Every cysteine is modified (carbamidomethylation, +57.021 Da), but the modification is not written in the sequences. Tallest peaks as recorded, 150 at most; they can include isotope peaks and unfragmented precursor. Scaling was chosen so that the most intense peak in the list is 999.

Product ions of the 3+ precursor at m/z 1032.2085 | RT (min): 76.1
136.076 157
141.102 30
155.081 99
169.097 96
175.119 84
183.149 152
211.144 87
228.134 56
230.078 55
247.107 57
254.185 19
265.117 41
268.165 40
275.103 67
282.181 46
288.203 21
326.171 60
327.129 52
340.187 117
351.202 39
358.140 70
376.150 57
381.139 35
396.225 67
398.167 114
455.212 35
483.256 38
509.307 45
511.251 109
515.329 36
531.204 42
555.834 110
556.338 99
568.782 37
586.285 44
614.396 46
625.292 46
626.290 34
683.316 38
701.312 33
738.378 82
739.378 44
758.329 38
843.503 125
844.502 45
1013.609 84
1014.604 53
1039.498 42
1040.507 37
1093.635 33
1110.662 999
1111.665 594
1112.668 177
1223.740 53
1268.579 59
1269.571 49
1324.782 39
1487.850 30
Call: NDPAININTAEDPIEYTLPGLTQVQVLR - confident, 99%
PTMs: none; Elemental formula: C136H220N36O46; Calculated monoisotopic mass: 3093.5982 Da; Share of listed intensity explained: 88%; Bonds covered: 17 of 27; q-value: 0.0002; Order not shown by the fragments: N1-D2, N8-D12, P13-E15, G20-L21, T22-Q23, Q25-V26
Fragment assignments: 175.119 = y1, 288.203 = y2, 515.329 = y4, 614.396 = y5, 843.503 = y7, 1013.609 = y9, 1110.662 = y10, 555.834 = y10^2, 1223.740 = y11, 1324.782 = y12, 1487.850 = y13, 230.078 = b2, 327.129 = b3, 398.167 = b4, 511.251 = b5, 625.292 = b6, 738.378 = b7, 1268.579 = b12, 1093.635 = y10-NH3, 381.139 = b4-NH3, 483.256 = a5, 141.102 = internal-PA-CO, 155.081 = internal-PG, 169.097 = internal-PA, 183.149 = internal-PI-CO, 211.144 = internal-PI, 228.134 = internal-IN, 247.107 = internal-YT-H2O, 265.117 = internal-YT, 268.165 = internal-LPG, 282.181 = internal-PAI, 326.171 = internal-DPI, 340.187 = internal-PIE, 396.225 = internal-PAIN, 455.212 = internal-EDPI, 509.307 = internal-PAINI, 136.076 = imm Y, 556.338 = y10^2 iso1, 626.290 = b6 iso1, 739.378 = b7 iso1, 844.502 = y7 iso1, 1014.604 = y9 iso1, 1111.665 = y10 iso1, 1112.668 = y10 iso2

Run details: Taxon: Synechococcus elongatus PCC 7942 = FACHB-805. Isolated thylakoid membranes digested in-solution with trypsin (Rapigest, ammonium bicarbonate), C18 StageTip desalting; nanoLC-MS/MS on a Q Exactive in data-dependent top-10 mode; label-free quantification in Progenesis QI. Sample conditions: strain: PCC 7942; material: isolated thylakoid membranes; genotype: wild type; medium: BG11; treatment: growth light (40 µmol photons m-2 s-1); time: 14 days. The digesting enzyme was trypsin. The data come from Q Exactive.